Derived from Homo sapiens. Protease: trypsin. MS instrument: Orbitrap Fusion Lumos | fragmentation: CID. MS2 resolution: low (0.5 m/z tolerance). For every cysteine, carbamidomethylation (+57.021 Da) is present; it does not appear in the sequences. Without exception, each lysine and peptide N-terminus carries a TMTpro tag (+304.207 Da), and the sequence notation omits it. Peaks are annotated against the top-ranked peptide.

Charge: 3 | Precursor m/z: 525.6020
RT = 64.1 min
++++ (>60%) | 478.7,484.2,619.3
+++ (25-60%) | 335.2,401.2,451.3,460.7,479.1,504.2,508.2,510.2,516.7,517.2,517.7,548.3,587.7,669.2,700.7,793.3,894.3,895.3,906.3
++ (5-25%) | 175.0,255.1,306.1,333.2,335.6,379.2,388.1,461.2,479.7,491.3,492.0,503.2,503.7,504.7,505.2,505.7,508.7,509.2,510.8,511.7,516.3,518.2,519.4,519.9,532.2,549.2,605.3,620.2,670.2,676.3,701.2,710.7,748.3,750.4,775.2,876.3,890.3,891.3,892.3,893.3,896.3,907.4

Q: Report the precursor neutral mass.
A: The expression (m/z − 1.00728) × 3 evaluates to 1573.784 Da.

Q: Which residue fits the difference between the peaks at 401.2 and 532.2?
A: A difference of 131.0 is observed; it matches methionine (M), residue mass 131.0.

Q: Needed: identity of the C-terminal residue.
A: Arginine (R)

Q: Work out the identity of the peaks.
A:
- 175.0: y1
- 401.2: y3
- 532.2: y4
- 669.2: y5
- 335.2: y5(2+)
- 478.7: y8(2+)
- 504.2: b2
- 619.3: b3
- 793.3: b5
- 906.3: b6
- 587.7: b8(2+)
- 700.7: b10(2+)
- 620.2: b3 M+1
- 670.2: y5 M+1
- 907.4: b6 M+1

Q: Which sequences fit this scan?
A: AQDSSLHMPER
Estimated confidence: 98%

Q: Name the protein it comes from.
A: Myb-binding protein 1A (MYBBP1A, Q9BQG0), residues 433 to 443.